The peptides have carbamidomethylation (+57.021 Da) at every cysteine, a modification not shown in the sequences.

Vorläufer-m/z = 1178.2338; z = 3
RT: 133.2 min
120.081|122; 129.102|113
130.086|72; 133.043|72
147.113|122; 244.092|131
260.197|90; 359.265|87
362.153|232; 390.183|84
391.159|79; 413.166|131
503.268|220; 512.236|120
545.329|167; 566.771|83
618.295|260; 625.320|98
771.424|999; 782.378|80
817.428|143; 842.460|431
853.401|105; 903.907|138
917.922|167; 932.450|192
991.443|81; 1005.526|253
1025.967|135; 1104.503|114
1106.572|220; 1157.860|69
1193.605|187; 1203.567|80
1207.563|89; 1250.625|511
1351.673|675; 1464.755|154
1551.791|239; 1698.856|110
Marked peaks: none made
Ranking: no confident match
Neutral mass: 3531.680 Da

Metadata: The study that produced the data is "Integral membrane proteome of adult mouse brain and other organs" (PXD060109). Organism: Mus musculus. Sample details: genotype: wild type; material: skeletal muscle; extract: integral membrane fraction (carbonate-extracted); time: adult. For digestion, trypsin was used.